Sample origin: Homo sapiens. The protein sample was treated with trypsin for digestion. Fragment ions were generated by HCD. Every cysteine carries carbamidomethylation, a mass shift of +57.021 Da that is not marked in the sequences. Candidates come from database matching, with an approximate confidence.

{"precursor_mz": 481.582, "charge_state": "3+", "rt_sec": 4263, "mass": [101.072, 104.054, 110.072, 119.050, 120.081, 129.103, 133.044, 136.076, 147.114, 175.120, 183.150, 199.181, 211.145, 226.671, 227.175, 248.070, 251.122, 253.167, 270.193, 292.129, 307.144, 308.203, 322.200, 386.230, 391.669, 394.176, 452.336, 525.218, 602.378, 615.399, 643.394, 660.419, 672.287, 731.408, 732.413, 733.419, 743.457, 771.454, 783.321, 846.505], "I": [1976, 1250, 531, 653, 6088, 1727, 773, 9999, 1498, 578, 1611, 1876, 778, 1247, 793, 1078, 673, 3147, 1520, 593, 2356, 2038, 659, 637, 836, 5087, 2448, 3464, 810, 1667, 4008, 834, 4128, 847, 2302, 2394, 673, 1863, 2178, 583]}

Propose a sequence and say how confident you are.
* LRPLYQFMSCK, 99%

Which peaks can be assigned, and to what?
101.072 [imm Q], 104.054 [imm M], 120.081 [imm F], 129.103 [y1-H2O], 133.044 [imm C(cam)], 136.076 [imm Y], 147.114 [y1], 175.120 [b3-H2O(2+)], 183.150 [PL-CO internal], 211.145 [PL internal], 248.070 [SC internal], 253.167 [b2-NH3], 270.193 [b2], 292.129 [YQ internal], 307.144 [y2], 322.200 [b5(2+)], 386.230 [b6(2+)], 391.669 [y6-H2O(2+)], 394.176 [y3], 525.218 [y4], 615.399 [a5], 643.394 [b5], 672.287 [y5], 743.457 [a6], 771.454 [b6], 783.321 [y6-NH3]

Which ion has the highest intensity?
Ion imm Y is the peak at m/z 136.076: the immonium ion of tyrosine.